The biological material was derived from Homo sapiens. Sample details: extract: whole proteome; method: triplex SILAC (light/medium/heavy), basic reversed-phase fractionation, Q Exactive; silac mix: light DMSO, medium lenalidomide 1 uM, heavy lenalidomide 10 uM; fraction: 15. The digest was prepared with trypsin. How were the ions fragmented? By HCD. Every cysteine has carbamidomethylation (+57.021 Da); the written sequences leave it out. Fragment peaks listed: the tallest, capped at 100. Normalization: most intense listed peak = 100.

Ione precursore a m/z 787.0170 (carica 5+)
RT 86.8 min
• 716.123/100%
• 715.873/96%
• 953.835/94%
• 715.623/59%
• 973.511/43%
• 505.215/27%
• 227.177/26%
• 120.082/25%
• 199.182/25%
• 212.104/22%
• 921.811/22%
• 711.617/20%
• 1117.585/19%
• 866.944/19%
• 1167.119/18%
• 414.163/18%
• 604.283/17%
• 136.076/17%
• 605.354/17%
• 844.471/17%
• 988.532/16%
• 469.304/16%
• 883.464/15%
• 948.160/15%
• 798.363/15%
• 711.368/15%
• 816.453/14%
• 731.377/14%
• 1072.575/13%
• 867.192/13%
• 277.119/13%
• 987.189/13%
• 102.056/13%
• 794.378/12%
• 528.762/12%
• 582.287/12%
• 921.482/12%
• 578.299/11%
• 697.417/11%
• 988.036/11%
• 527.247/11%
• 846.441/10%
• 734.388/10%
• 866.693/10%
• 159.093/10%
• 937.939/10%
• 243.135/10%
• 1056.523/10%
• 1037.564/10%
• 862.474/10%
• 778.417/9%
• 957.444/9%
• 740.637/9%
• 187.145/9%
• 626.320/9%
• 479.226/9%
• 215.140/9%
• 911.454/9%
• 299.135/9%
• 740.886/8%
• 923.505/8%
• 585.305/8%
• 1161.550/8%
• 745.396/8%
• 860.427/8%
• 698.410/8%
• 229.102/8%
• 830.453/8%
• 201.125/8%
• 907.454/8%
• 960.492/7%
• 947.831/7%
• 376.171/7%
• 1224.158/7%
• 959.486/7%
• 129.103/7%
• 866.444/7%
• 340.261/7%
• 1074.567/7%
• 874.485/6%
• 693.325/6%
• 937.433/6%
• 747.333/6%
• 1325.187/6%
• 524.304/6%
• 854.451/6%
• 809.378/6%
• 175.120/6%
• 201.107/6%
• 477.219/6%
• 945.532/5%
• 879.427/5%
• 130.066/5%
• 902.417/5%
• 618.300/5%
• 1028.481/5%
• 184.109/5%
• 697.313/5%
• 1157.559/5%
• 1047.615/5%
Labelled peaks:
ion	m/z
E immonium	102.056
F immonium	120.082
Y immonium	136.076
y1+	175.120
a2+	199.182
b2+	227.177
int(PNS)	299.135
b3+	340.261
int(PMF)	376.171
int(PNSD)	414.163
b4+	469.304
int(EPMF)	505.215
y9++	524.304
int(PNSDI)	527.247
int(PMFEV)	604.283
y5+	605.354
int(PNSDIV)	626.320
y6+	734.388
y19+++	745.396
y20+++	778.417
y14++	816.453
b7+	844.471
y22+++	854.451
y7+	862.474
y23+++	883.464
y24+++	921.482
y24+++ M+1	921.811
y16++	923.505
y25+++	953.835
b8+	973.511
y17++	988.036
y17++ M+1	988.532
y18++	1037.564
y9+	1047.615
b9+	1072.575
y19++	1117.585
y20++	1167.119
Putative peptide: LLLEPMFEVPNSDIVCVEVDKEVVEGKKEPGYIR
Confidence: 0.99
Other contenders: none in contention
Mods: only the fixed ones | Molecular formula: C176H284N42O55S2 | Calculated mass: 3930.0159 Da | Intensity explained: 43% | Bond coverage: 20 of 33 | Source protein: ATP-dependent clpX-like chaperone, mitochondrial (CLPX, O76031) | Residues: 571-604 | Protein's organism: Homo sapiens | Measured neutral mass: 3930.049 Da